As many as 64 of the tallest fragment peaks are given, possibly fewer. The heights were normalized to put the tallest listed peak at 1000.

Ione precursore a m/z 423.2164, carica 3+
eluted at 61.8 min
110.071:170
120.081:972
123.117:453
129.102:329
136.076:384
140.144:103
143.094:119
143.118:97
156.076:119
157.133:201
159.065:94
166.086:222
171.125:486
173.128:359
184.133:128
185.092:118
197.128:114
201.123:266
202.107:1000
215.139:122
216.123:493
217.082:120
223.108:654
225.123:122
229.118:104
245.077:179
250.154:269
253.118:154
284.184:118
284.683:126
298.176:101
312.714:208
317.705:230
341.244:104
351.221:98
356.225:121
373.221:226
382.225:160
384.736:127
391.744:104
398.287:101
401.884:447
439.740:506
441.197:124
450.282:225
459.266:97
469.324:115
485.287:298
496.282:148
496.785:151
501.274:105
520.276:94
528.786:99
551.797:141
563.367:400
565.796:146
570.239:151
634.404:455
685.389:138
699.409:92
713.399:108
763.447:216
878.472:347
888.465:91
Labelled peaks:
- y1+, 166.086
- y3+, 450.282
- y4+, 563.367
- y5+, 634.404
- y5++, 317.705
- y6+, 763.447
- y6++, 382.225
- y7+, 878.472
- y7++, 439.740
- y8++, 496.282
- y6-H2O++, 373.221
- y9-H2O++, 551.797
- b4-CH4SO+, 441.197
- b5-CH4SO+, 570.239
- parent-CH4SO+++, 401.884
- LRK internal, 398.287
- ALRK internal, 469.324
- Imm-F, 120.081
- y8++ isotope, 496.785
Best match: M[+15.9949]ELDEALRKF
Estimated confidence: secure
Modified residues: oxidation on M1; Precursor error: -0.4 ppm; Intensity explained: 37%; Bond coverage: 7 of 9; Neutral mass: 1266.627 Da; Order taken from the database: M1-E2, R8-K9

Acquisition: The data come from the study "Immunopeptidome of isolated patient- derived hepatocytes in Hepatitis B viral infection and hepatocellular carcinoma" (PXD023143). Sampled organism(s): Homo sapiens. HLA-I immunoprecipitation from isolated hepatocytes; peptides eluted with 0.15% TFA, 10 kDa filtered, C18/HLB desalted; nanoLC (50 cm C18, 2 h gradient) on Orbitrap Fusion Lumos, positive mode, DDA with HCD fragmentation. Sample conditions: extract: HLA-I bound peptides (immunoprecipitation). Enzyme: none (no digestion step). Tandem mass spectra were obtained on Orbitrap Fusion Lumos by means of HCD fragmentation.